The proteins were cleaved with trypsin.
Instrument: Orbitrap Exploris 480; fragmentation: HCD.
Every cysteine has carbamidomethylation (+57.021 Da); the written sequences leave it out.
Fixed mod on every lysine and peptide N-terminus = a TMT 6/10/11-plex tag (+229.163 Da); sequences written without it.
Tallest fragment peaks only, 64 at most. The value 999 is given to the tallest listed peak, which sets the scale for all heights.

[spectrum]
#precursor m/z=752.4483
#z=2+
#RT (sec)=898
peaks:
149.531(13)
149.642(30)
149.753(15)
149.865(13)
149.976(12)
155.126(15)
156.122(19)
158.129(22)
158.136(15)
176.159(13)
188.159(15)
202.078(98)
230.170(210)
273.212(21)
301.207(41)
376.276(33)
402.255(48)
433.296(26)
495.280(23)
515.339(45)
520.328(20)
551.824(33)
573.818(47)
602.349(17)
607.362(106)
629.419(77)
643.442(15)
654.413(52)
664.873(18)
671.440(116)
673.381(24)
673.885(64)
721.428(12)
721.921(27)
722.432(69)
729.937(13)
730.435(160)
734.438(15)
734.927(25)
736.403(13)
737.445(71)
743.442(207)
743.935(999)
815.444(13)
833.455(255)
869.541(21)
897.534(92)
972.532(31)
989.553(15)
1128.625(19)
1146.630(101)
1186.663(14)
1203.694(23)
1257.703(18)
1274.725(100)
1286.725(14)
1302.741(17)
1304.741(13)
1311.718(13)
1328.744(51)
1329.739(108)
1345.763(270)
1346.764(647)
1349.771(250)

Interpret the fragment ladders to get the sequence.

Since the precursor at m/z 752.4483 has charge 2+, its neutral mass is 1502.882 Da.

Beginning at water plus a proton (19.018), read the y ions from the C-terminus:
y1 376.276: +357.258 = K(+229.16)
y2 433.296: +57.020 = G
y3 520.328: +87.032 = S
y4 607.362: +87.034 = S
y5 736.403: +129.041 = E
y6 833.455: +97.052 = P
y7 989.553: +156.098 = R
y9 1203.694: +214.141 = a gap that could be L/I + T
Intact peptide (MH+) less the final y ion: 300.20 = A with the terminal +229.16

Series: b; read from: N-terminus; start: a proton (1.007):
b1 301.207: +300.200 = A with the terminal +229.16
b2 402.255: +101.048 = T
b3 515.339: +113.084 = L/I
b4 671.440: +156.101 = R
b6 897.534: +226.094 = a gap that could be E + P
b? 1128.625: +231.091 = a gap that this step does not resolve
The last b ion falls 357.25 short of MH+ minus water, which corresponds to K(+229.16)

Calculated mass 1502.882 Da; matched peptide ATIRPESSGK. The masses do not tell L from I, so that choice is not read from the ladders.

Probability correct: 99%
Explained peaks:
230.170,tag ion
273.212,a1
301.207,b1
376.276,y1
402.255,b2
433.296,y2
495.280,y7^2
515.339,b3
520.328,y3
551.824,y8^2
602.349,y9^2
607.362,y4
643.442,a4
654.413,b4-17
671.440,b4
736.403,y5
743.442,precursor-18^2
743.935,precursor-17^2
815.444,y6-18
833.455,y6
869.541,a6
897.534,b6
972.532,y7-17
989.553,y7
1128.625,b9
1186.663,y9-17
1203.694,y9